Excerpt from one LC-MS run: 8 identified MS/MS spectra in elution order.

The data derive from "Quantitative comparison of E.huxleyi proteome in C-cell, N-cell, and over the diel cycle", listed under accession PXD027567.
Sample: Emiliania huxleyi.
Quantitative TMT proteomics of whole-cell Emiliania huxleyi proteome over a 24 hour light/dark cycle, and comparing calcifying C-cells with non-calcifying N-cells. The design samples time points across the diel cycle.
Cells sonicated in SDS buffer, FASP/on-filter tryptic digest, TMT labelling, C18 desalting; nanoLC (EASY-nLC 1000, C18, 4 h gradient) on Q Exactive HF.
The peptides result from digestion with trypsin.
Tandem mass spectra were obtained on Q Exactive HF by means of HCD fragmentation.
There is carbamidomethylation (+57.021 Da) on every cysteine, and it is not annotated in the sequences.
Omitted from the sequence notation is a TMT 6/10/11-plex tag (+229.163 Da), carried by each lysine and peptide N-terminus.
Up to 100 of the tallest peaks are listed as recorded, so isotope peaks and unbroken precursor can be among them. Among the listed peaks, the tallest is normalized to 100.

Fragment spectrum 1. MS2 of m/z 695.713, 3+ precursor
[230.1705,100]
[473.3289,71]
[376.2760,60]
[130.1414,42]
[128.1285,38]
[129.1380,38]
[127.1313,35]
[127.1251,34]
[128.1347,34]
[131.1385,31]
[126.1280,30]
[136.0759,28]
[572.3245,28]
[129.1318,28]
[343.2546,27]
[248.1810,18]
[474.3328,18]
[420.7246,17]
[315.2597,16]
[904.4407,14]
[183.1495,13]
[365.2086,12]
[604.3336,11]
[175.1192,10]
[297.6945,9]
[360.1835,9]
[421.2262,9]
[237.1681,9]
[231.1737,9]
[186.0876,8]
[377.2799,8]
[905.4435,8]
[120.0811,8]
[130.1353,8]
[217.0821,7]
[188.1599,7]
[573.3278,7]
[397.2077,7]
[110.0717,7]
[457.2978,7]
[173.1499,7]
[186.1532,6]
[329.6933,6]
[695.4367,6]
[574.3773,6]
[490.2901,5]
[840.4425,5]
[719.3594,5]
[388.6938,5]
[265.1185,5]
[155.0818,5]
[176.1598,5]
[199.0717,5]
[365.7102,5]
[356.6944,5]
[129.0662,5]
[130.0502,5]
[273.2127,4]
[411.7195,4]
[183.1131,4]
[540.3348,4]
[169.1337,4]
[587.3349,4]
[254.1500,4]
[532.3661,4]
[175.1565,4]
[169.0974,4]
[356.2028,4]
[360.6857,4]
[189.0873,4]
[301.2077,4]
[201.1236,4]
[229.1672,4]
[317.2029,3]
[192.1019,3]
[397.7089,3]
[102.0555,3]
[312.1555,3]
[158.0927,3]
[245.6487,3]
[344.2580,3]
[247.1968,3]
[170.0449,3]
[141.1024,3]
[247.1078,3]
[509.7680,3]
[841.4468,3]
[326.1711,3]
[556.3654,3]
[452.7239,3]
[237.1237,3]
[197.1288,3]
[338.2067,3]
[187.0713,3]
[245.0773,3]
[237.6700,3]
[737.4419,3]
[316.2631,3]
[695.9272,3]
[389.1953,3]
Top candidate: INDM[Oxidation]GQILSEYTPK via the M+2 peak (0.99)
Formula: C86[13C]8H153N19[15N]2O29S
Calculated monoisotopic mass: 2082.1073 Da
Backbone bonds with an ion: 9 of 13
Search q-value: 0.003
Fragment matches: y1 = 376.28 | y2 = 473.33 | y2++ = 237.17 | y3 = 574.38 | y4 = 737.44 | b1 = 343.25 | b2 = 457.30 | b3 = 572.32 | b4 = 719.36 | b6 = 904.44 | y3-H2O = 556.37 | b6-CH4SO = 840.44 | a1 = 315.26 | imm. E = 102.06 | imm. Y = 136.08 | whole tag = 230.17 | reporter = 126.13 | reporter = 127.13 | reporter = 127.13 | reporter = 128.13 | reporter = 128.13 | reporter = 129.13 | reporter = 129.14 | reporter = 130.14 | reporter = 130.14 | reporter = 131.14 | whole tag isotope = 231.17 | y2++ isotope = 237.67 | a1 isotope = 316.26 | b1 isotope = 344.26 | y1 isotope = 377.28 | y2 isotope = 474.33 | b3 isotope = 573.33 | b6-CH4SO isotope = 841.45 | b6 isotope = 905.44

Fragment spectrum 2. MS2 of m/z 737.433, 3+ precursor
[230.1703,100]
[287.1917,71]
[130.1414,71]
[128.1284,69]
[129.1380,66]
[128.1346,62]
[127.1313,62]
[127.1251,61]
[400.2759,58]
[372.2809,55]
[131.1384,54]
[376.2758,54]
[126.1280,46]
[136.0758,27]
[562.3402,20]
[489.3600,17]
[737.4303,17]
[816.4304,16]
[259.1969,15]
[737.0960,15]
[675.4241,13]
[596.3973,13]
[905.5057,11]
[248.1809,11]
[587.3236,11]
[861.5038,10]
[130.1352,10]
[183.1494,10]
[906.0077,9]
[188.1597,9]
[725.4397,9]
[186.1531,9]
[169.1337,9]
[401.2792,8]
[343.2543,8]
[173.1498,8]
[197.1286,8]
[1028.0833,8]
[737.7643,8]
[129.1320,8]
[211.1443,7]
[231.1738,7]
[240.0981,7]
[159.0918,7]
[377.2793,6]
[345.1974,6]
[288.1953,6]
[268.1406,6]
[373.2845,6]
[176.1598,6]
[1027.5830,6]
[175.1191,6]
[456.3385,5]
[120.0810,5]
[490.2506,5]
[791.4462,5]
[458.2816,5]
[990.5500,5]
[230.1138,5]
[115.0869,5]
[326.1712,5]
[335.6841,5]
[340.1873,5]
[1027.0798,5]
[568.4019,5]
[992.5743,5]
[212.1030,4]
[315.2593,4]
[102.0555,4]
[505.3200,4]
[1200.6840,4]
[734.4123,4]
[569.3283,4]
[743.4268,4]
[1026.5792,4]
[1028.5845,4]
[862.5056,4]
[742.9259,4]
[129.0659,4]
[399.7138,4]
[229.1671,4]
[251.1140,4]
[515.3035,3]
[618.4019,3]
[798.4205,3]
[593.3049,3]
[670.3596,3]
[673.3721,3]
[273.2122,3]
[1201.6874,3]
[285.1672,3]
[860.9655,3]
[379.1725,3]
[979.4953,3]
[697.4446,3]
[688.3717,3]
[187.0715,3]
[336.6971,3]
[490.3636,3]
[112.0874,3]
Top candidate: GIPVEQRPLEWGELK via the M+1 peak (0.99)
Formula: C96[13C]8H167N23[15N]2O27
Calculated monoisotopic mass: 2208.2672 Da
Backbone bonds with an ion: 11 of 14
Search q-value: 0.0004
Fragment matches: y1 = 376.28 | y2 = 489.36 | y3 = 618.40 | y4 = 675.42 | y5 = 861.50 | y6 = 990.55 | y8 = 1200.68 | y10++ = 742.93 | y13++ = 905.51 | b1 = 287.19 | b2 = 400.28 | b4 = 596.40 | b5 = 725.44 | b13++ = 860.97 | y10-NH3++ = 734.41 | b7-NH3 = 992.57 | a1 = 259.20 | a2 = 372.28 | a4 = 568.40 | a5 = 697.44 | p+++ = 737.10 | int(PV-CO) = 169.13 | int(IP-CO) = 183.15 | int(GE) = 187.07 | int(PV) = 197.13 | int(IP) = 211.14 | int(QR) = 285.17 | int(PVE) = 326.17 | int(PLE) = 340.19 | imm. E = 102.06 | imm. R-NH3 = 112.09 | imm. W = 159.09 | whole tag = 230.17 | reporter = 126.13 | reporter = 127.13 | reporter = 127.13 | reporter = 128.13 | reporter = 128.13 | reporter = 129.13 | reporter = 129.14 | reporter = 130.14 | reporter = 130.14 | reporter = 131.14 | whole tag isotope = 231.17 | b1 isotope = 288.20 | a2 isotope = 373.28 | y1 isotope = 377.28 | b2 isotope = 401.28 | y2 isotope = 490.36 | p+++ isotope = 737.43 | p+++ 2nd isotope = 737.76 | y10++ isotope = 743.43 | y5 isotope = 862.51 | y13++ isotope = 906.01 | y8 isotope = 1201.69

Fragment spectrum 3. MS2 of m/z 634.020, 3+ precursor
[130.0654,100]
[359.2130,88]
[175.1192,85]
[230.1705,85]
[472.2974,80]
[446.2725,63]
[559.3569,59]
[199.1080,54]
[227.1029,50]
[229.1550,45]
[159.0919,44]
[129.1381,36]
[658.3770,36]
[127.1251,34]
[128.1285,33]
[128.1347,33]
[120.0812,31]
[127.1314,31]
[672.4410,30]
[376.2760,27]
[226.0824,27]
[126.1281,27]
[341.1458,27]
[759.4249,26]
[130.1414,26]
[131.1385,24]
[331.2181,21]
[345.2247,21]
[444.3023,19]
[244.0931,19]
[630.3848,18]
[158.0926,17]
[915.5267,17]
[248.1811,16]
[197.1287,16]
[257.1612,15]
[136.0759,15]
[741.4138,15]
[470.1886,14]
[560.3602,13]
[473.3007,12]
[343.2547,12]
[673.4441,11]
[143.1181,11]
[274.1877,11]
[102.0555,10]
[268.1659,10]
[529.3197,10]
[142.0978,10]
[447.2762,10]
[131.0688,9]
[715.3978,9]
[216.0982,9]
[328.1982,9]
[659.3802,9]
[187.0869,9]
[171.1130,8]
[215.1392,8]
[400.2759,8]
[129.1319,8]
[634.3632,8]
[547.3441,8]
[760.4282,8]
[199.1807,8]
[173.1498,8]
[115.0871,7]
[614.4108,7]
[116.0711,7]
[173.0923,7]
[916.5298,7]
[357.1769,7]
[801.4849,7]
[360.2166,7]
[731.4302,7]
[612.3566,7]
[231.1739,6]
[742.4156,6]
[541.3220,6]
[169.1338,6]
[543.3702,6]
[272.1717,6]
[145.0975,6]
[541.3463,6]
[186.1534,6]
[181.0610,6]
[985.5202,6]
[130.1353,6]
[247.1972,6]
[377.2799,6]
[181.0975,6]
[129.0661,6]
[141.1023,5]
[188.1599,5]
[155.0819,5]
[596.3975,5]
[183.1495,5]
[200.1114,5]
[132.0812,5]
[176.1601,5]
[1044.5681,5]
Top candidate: ELWTPENELLTAVR (0.99)
Formula: C83[13C]4H139N20[15N]O26
Calculated monoisotopic mass: 1899.0305 Da
Backbone bonds with an ion: 13 of 13
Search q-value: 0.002
Fragment matches: y1 = 175.12 | y2 = 274.19 | y3 = 345.22 | y4 = 446.27 | y5 = 559.36 | y6 = 672.44 | y7 = 801.48 | y8 = 915.53 | y9 = 1044.57 | b1 = 359.21 | b2 = 472.30 | b3 = 658.38 | b4 = 759.42 | b6 = 985.52 | y1-NH3 = 158.09 | y2-NH3 = 257.16 | y3-NH3 = 328.20 | y5-H2O = 541.35 | b4-H2O = 741.41 | a1 = 331.22 | a2 = 444.30 | a3 = 630.38 | a4 = 731.43 | int(AV-CO) = 143.12 | int(TA-CO) = 145.10 | int(TA-H2O) = 155.08 | int(AV) = 171.11 | int(TA) = 173.09 | int(TP-H2O) = 181.10 | int(LT-H2O) = 197.13 | int(TP) = 199.11 | int(LT) = 215.14 | int(EN-CO) = 216.10 | int(EN-H2O) = 226.08 | int(PE) = 227.10 | int(EN) = 244.09 | int(PEN) = 341.15 | int(NEL) = 357.18 | int(PENE) = 470.19 | imm. E = 102.06 | imm. W = 159.09 | whole tag = 230.17 | reporter = 126.13 | reporter = 127.13 | reporter = 127.13 | reporter = 128.13 | reporter = 128.13 | reporter = 129.13 | reporter = 129.14 | reporter = 130.14 | reporter = 130.14 | reporter = 131.14 | int(TP) isotope = 200.11 | whole tag isotope = 231.17 | b1 isotope = 360.22 | y4 isotope = 447.28 | b2 isotope = 473.30 | y5 isotope = 560.36 | b3 isotope = 659.38 | y6 isotope = 673.44 | b4-H2O isotope = 742.42 | b4 isotope = 760.43 | y8 isotope = 916.53

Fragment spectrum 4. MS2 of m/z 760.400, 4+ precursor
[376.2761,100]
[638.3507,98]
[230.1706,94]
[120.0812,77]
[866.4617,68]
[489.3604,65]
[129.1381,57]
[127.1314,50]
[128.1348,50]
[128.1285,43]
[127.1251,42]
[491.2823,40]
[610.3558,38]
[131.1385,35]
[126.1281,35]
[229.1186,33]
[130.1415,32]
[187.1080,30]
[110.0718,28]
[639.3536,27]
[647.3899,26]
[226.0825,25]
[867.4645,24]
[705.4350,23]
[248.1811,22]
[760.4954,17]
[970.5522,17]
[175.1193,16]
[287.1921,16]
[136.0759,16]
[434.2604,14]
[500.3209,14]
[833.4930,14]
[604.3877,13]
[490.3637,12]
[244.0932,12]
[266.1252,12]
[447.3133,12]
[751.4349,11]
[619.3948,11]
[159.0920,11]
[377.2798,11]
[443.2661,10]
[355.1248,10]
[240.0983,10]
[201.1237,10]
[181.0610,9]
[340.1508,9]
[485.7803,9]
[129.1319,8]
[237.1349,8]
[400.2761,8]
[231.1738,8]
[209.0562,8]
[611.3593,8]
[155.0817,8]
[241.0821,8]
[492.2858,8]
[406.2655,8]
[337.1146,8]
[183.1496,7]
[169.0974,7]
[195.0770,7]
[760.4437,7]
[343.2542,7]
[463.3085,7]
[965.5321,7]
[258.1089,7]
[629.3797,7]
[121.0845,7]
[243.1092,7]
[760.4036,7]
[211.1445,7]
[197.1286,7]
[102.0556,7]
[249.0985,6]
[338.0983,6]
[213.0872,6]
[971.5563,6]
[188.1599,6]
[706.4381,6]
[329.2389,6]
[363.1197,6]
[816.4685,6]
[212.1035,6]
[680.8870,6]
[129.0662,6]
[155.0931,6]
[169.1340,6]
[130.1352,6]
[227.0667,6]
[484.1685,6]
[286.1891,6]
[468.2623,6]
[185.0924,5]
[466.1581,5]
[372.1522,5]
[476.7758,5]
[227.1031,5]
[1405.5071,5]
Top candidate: GFGFIDVENQEQDLFVHQTDIK via the M+1 peak (0.99)
Formula: C132[13C]8H211N31[15N]2O42
Calculated monoisotopic mass: 3036.5598 Da
Backbone bonds with an ion: 13 of 21
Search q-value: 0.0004
Fragment matches: y1 = 376.28 | y2 = 489.36 | y3 = 604.39 | y4 = 705.44 | y5 = 833.49 | y6 = 970.55 | y6++ = 485.78 | b1 = 287.19 | b2 = 434.26 | b3 = 491.28 | b4 = 638.35 | b5 = 751.43 | b6 = 866.46 | b7 = 965.53 | y5-NH3 = 816.47 | y6-H2O++ = 476.78 | a2 = 406.27 | a4 = 610.36 | int(ID-CO) = 201.12 | int(EN-H2O) = 226.08 | int(ID) = 229.12 | int(VH) = 237.13 | int(QE-H2O) = 240.10 | int(NQ) = 243.11 | int(EN) = 244.09 | int(QE) = 258.11 | int(HQ) = 266.13 | int(ENQ) = 372.15 | imm. E = 102.06 | imm. H = 110.07 | imm. F = 120.08 | whole tag = 230.17 | reporter = 126.13 | reporter = 127.13 | reporter = 127.13 | reporter = 128.13 | reporter = 128.13 | reporter = 129.13 | reporter = 129.14 | reporter = 130.14 | reporter = 130.14 | reporter = 131.14 | imm. F isotope = 121.08 | whole tag isotope = 231.17 | y1 isotope = 377.28 | y2 isotope = 490.36 | b3 isotope = 492.29 | a4 isotope = 611.36 | b4 isotope = 639.35 | y4 isotope = 706.44 | b6 isotope = 867.46 | y6 isotope = 971.56

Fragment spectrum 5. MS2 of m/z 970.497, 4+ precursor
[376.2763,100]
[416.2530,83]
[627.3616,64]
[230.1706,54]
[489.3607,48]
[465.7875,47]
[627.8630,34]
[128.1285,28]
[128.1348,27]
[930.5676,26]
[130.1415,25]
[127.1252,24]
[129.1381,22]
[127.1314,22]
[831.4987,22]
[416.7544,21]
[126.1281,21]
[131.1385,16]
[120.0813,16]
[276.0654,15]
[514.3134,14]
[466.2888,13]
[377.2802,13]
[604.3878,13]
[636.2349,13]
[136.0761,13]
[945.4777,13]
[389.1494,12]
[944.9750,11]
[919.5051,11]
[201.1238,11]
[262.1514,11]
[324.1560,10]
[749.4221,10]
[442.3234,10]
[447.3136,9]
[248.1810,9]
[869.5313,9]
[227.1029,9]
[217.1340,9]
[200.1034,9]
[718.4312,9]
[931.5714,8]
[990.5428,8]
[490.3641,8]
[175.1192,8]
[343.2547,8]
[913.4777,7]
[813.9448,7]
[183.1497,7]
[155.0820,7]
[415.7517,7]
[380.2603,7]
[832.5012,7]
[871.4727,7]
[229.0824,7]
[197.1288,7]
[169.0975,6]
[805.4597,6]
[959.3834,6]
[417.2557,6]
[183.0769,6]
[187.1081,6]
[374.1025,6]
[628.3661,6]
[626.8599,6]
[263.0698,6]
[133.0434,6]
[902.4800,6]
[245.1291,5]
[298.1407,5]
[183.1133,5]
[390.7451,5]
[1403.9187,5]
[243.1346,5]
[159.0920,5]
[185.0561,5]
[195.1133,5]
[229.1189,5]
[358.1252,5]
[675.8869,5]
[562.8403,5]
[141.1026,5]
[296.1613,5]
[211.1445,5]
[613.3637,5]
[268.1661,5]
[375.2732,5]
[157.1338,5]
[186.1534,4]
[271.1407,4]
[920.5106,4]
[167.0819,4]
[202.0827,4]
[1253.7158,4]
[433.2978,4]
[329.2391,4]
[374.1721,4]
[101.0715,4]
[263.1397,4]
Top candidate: EKDVPPEPFEM[Oxidation]DVAQALCDLEANSNDLK via the M+1 peak (0.98)
Formula: C159[13C]12H272N37[15N]3O57S2
Calculated monoisotopic mass: 3876.9370 Da
Backbone bonds with an ion: 16 of 27
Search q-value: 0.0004
Fragment matches: y1 = 376.28 | y2 = 489.36 | y3 = 604.39 | y4 = 718.43 | y5 = 805.46 | y6 = 919.51 | y7 = 990.54 | b3 = 831.50 | b3++ = 416.25 | b4 = 930.57 | b4++ = 465.79 | b5++ = 514.31 | b6++ = 562.84 | b7 = 1253.72 | b7++ = 627.36 | b8++ = 675.89 | b9++ = 749.42 | b10++ = 813.94 | b12++ = 944.98 | y6-NH3 = 902.48 | int(PP) = 195.11 | int(VP) = 197.13 | int(AQ) = 200.10 | int(DL-CO) = 201.12 | int(NS) = 202.08 | int(PF-CO) = 217.13 | int(PE) = 227.10 | int(DL) = 229.12 | int(LE) = 243.13 | int(PF) = 245.13 | int(M[Oxidation]D) = 263.07 | int(AQA) = 271.14 | int(CD) = 276.07 | int(PPE) = 324.16 | int(EPF) = 374.17 | int(LCD) = 389.15 | int(PFEM[Oxidation]D) = 636.23 | imm. Q = 101.07 | imm. F = 120.08 | imm. C(cam) = 133.04 | whole tag = 230.17 | reporter = 126.13 | reporter = 127.13 | reporter = 127.13 | reporter = 128.13 | reporter = 128.13 | reporter = 129.14 | reporter = 130.14 | reporter = 131.14 | y1 isotope = 377.28 | b3++ isotope = 416.75 | b3++ 2nd isotope = 417.26 | b4++ isotope = 466.29 | y2 isotope = 490.36 | b7++ isotope = 627.86 | b7++ 2nd isotope = 628.37 | b3 isotope = 832.50 | y6 isotope = 920.51 | b4 isotope = 931.57 | b12++ isotope = 945.48

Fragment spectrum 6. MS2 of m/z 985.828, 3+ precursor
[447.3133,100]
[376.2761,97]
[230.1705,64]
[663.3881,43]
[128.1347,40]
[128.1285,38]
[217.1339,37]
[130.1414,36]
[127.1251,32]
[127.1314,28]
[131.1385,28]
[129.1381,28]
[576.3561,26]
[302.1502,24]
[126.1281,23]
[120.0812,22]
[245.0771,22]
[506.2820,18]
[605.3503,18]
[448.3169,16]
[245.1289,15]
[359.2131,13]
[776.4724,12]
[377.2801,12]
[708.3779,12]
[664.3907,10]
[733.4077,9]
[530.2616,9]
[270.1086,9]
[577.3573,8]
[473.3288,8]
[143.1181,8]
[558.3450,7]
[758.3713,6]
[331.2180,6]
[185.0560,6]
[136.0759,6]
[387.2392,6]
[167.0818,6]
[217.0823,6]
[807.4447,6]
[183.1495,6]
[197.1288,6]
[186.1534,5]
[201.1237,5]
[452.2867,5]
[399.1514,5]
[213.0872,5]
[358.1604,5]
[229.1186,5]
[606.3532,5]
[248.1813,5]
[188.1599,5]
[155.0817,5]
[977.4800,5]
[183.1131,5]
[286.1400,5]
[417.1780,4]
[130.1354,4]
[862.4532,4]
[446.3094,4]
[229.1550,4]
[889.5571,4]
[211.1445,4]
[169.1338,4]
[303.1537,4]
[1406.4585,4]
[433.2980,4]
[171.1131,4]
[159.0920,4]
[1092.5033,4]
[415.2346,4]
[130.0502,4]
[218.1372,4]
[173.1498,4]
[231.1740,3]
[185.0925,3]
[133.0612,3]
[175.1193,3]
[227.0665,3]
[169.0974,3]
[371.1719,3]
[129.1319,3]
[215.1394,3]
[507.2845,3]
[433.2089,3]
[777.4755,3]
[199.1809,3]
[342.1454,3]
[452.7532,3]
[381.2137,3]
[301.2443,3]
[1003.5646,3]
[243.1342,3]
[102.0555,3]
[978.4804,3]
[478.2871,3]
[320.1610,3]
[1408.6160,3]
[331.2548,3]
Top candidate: EFVQEDDEADPFGLDELLSEAK via the M+1 peak (0.99)
Formula: C125[13C]8H202N26[15N]2O47
Calculated monoisotopic mass: 2953.4486 Da
Backbone bonds with an ion: 13 of 21
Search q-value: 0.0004
Fragment matches: y1 = 376.28 | y2 = 447.31 | y3 = 576.36 | y4 = 663.39 | y5 = 776.47 | y6 = 889.56 | b1 = 359.21 | b2 = 506.28 | b3 = 605.35 | b4 = 733.41 | b5 = 862.45 | b6 = 977.48 | b7 = 1092.50 | y3-H2O = 558.35 | a1 = 331.22 | a2 = 478.29 | int(GL-CO) = 143.12 | int(GL) = 171.11 | int(LS-H2O) = 183.11 | int(DP-CO) = 185.09 | int(LS) = 201.12 | int(DP) = 213.09 | int(EL-CO) = 215.14 | int(SE) = 217.08 | int(PF-CO) = 217.13 | int(ED-H2O) = 227.07 | int(LD) = 229.12 | int(EL) = 243.13 | int(ED) = 245.08 | int(PF) = 245.13 | int(GLD) = 286.14 | int(PFG) = 302.15 | int(LDE) = 358.16 | int(PFGL) = 415.23 | int(DPFG) = 417.18 | int(FGLD) = 433.21 | int(PFGLD) = 530.26 | imm. E = 102.06 | imm. F = 120.08 | whole tag = 230.17 | reporter = 126.13 | reporter = 127.13 | reporter = 127.13 | reporter = 128.13 | reporter = 128.13 | reporter = 129.13 | reporter = 129.14 | reporter = 130.14 | reporter = 130.14 | reporter = 131.14 | int(PF-CO) isotope = 218.14 | whole tag isotope = 231.17 | int(PFG) isotope = 303.15 | y1 isotope = 377.28 | y2 isotope = 448.32 | b2 isotope = 507.28 | y3 isotope = 577.36 | b3 isotope = 606.35 | y4 isotope = 664.39 | y5 isotope = 777.48 | b6 isotope = 978.48

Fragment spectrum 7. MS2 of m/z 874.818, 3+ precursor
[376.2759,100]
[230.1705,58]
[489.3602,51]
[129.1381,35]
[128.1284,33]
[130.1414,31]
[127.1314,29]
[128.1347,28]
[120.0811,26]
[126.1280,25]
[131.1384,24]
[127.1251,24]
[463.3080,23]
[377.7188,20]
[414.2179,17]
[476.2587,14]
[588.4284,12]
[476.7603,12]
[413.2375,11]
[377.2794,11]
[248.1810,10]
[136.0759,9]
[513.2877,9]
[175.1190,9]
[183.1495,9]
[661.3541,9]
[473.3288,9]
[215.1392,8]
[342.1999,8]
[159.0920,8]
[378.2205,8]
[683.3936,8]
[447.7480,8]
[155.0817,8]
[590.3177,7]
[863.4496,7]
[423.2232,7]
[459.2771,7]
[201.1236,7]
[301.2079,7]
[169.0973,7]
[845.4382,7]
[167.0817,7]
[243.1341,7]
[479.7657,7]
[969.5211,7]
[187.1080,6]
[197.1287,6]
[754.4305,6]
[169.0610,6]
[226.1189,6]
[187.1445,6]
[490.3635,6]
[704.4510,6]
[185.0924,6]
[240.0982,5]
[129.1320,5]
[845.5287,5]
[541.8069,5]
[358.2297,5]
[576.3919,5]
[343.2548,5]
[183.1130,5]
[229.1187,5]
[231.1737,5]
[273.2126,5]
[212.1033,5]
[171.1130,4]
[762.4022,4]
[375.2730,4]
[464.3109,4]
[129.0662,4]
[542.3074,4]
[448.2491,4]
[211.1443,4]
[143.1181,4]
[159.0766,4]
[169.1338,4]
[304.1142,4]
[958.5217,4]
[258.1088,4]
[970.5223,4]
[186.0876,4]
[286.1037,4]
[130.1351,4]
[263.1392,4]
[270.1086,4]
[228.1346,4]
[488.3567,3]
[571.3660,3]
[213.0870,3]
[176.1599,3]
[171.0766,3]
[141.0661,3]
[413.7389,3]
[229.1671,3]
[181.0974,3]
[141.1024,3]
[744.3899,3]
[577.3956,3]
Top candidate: APDLGAASGLVAGGVSSMFGALSK via the M+1 peak (0.99)
Formula: C110[13C]8H195N27[15N]2O35S
Calculated monoisotopic mass: 2620.4300 Da
Backbone bonds with an ion: 9 of 23
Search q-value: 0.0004
Fragment matches: y1 = 376.28 | y2 = 463.31 | y3 = 576.39 | y5 = 704.45 | b1 = 301.21 | b3 = 513.29 | b5 = 683.39 | b6 = 754.43 | b9 = 969.52 | a1 = 273.21 | int(AGG) = 186.09 | int(VAG) = 228.13 | imm. F = 120.08 | whole tag = 230.17 | reporter = 126.13 | reporter = 127.13 | reporter = 127.13 | reporter = 128.13 | reporter = 128.13 | reporter = 129.13 | reporter = 129.14 | reporter = 130.14 | reporter = 130.14 | reporter = 131.14 | whole tag isotope = 231.17 | y1 isotope = 377.28 | y2 isotope = 464.31 | y3 isotope = 577.40 | b9 isotope = 970.52

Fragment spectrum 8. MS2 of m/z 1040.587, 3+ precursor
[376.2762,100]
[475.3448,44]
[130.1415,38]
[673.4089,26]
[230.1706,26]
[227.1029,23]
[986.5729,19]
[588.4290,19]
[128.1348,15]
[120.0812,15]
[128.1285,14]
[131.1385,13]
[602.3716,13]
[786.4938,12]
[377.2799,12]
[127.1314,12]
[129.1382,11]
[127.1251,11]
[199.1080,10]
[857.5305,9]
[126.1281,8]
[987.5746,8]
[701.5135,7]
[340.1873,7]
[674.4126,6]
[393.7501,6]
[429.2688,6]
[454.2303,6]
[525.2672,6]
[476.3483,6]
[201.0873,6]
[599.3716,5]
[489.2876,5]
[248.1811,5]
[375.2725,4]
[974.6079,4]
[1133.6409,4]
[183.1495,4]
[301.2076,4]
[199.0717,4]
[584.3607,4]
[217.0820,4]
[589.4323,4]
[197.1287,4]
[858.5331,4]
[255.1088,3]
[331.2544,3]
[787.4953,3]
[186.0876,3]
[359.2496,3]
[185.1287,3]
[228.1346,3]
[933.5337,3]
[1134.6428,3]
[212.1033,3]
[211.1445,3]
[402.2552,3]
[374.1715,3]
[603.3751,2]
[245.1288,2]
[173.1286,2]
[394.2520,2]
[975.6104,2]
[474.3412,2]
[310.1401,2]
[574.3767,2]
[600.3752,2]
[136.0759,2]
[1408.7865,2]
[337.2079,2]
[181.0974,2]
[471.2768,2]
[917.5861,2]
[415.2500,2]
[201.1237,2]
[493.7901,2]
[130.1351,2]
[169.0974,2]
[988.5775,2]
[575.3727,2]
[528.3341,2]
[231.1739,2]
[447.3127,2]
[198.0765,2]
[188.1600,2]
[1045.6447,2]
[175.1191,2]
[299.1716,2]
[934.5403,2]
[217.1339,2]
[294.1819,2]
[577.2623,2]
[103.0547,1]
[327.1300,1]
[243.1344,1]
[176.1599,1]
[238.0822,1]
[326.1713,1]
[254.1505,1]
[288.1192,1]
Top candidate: ATSLALAEFPELNASISEAGSELLVK via the M+1 peak (0.98)
Formula: C134[13C]8H234N30[15N]2O45
Calculated monoisotopic mass: 3117.7215 Da
Backbone bonds with an ion: 16 of 25
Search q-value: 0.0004
Fragment matches: y1 = 376.28 | y2 = 475.34 | y3 = 588.43 | y4 = 701.51 | y6 = 917.59 | y7 = 974.61 | y8 = 1045.64 | b1 = 301.21 | b2 = 402.26 | b3 = 489.29 | b4 = 602.37 | b5 = 673.41 | b6 = 786.49 | b7 = 857.53 | b8 = 986.57 | b9 = 1133.64 | y1-NH3 = 359.25 | b3-H2O = 471.28 | b4-H2O = 584.36 | a4 = 574.38 | int(SL-CO) = 173.13 | int(LA) = 185.13 | int(NA) = 186.09 | int(SE-H2O) = 199.07 | int(PE-CO) = 199.11 | int(AE) = 201.09 | int(SL) = 201.12 | int(SE) = 217.08 | int(FP-CO) = 217.13 | int(PE) = 227.10 | int(LN) = 228.13 | int(EL) = 243.13 | int(FP) = 245.13 | int(SEA) = 288.12 | int(LNA) = 299.17 | int(PEL) = 340.19 | int(EFP) = 374.17 | int(PELN) = 454.23 | int(PELNA) = 525.27 | imm. F = 120.08 | whole tag = 230.17 | reporter = 126.13 | reporter = 127.13 | reporter = 127.13 | reporter = 128.13 | reporter = 128.13 | reporter = 129.14 | reporter = 130.14 | reporter = 130.14 | reporter = 131.14 | whole tag isotope = 231.17 | y1 isotope = 377.28 | y2 isotope = 476.35 | y3 isotope = 589.43 | b4 isotope = 603.38 | b5 isotope = 674.41 | b6 isotope = 787.50 | b7 isotope = 858.53 | y7 isotope = 975.61 | b8 isotope = 987.57 | b8 2nd isotope = 988.58 | b9 isotope = 1134.64